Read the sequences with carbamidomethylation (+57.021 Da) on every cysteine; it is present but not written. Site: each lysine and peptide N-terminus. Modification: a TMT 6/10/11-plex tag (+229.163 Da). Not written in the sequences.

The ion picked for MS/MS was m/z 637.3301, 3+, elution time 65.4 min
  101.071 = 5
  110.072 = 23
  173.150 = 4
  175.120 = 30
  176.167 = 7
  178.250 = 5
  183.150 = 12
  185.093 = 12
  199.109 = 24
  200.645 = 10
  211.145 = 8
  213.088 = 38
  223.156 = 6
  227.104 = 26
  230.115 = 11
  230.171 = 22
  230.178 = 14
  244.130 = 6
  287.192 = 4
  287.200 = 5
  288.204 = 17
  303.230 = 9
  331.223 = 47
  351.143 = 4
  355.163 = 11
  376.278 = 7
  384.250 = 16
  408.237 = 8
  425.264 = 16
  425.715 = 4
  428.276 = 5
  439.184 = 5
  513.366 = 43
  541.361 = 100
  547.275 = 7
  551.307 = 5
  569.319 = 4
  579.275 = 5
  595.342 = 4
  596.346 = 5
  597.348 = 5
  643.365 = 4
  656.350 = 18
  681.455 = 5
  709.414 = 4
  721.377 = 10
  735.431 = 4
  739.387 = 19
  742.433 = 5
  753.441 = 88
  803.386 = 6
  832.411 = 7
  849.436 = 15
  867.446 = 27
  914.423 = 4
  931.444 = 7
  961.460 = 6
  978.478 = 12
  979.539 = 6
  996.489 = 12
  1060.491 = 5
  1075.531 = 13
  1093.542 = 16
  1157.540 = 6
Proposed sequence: no reliable match

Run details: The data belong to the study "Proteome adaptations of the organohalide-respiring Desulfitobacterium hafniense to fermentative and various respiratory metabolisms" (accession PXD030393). Species sampled: Desulfitobacterium hafniense DCB-2. Experimental condition: strain: DCB-2; material: cells; extract: OFF-Gel peptide fraction; fraction: 05. Proteins were digested with trypsin. How were the spectra acquired? On Orbitrap Fusion Lumos, using HCD.